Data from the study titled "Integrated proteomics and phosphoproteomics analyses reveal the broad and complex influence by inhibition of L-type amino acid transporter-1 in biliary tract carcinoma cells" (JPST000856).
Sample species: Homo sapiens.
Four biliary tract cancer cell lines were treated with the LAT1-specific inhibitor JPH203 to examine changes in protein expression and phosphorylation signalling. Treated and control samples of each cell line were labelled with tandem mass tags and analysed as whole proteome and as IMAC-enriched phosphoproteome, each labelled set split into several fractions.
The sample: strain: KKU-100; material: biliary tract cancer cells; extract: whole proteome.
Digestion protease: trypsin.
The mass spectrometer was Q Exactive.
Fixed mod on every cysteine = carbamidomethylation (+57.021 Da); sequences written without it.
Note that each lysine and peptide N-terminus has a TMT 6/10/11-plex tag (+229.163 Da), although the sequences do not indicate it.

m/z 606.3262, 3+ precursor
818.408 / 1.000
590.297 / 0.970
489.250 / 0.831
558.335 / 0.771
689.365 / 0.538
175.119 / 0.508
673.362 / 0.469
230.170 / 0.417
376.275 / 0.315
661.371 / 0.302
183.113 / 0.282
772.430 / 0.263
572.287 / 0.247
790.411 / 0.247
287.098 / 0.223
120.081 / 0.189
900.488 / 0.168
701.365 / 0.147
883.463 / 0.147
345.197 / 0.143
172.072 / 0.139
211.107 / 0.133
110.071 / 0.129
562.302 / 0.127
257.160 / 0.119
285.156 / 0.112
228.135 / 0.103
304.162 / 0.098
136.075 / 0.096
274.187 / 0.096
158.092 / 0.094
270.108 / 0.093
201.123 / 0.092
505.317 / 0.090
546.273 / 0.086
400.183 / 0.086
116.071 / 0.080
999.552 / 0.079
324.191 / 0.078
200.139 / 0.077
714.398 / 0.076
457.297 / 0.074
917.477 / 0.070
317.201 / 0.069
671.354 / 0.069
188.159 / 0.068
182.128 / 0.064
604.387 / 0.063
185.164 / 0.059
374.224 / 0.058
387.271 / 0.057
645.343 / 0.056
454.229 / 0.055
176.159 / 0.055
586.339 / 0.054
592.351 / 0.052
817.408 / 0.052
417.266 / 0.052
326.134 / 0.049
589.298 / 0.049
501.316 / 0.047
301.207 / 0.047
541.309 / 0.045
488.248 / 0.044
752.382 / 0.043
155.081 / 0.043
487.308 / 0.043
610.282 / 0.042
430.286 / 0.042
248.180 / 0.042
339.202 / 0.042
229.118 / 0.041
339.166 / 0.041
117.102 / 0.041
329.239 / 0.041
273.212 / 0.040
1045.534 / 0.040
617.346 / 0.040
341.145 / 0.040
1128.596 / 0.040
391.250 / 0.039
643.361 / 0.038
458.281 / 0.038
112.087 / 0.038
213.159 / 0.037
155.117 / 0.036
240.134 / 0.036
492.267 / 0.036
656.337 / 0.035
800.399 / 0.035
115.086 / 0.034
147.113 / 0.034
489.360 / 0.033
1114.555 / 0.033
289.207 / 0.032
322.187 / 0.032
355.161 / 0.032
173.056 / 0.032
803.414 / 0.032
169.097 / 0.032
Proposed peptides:
1. SGDTVEVQVN[Deamidated]GNLVR | 0.99
Theoretical neutral mass: 1815.9529 Da
Error: +2.1 ppm
Intensity explained: 73%
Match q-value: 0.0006
Protein: Proton-coupled zinc antiporter SLC30A1 (SLC30A1, Q9Y6M5)
Protein's organism: Homo sapiens
Observed mass: 1815.957 Da
Order not shown by the fragments: none
Annotation:
m/z 112.087: immonium R-17
m/z 158.092: y1-17
m/z 172.072: GN internal
m/z 173.056: GD internal
m/z 175.119: y1
m/z 183.113: TV-18 internal
m/z 185.164: LV-28 internal
m/z 200.139: VQ-28 internal
m/z 201.123: TV internal
m/z 211.107: VE-18 internal
m/z 213.159: LV internal
m/z 228.135: VQ internal
m/z 229.118: VE internal
m/z 230.170: cleaved tag
m/z 257.160: y2-17
m/z 274.187: y2
m/z 285.156: GNL internal
m/z 287.098: N[Deamidated]GN internal
m/z 289.207: a1
m/z 317.201: b1
m/z 374.224: b2
m/z 387.271: y3
m/z 400.183: QVN[Deamidated]G internal
m/z 489.250: b3
m/z 501.316: y4
m/z 541.309: y5-17
m/z 558.335: y5
m/z 562.302: a4
m/z 572.287: b4-18
m/z 590.297: b4
m/z 656.337: y6-17
m/z 661.371: a5
m/z 671.354: b5-18
m/z 673.362: y6
m/z 689.365: b5
m/z 772.430: y7
m/z 790.411: a6
m/z 800.399: b6-18
m/z 818.408: b6
m/z 883.463: y8-17
m/z 900.488: y8
m/z 917.477: b7
m/z 999.552: y9
m/z 1045.534: b8
m/z 1128.596: y10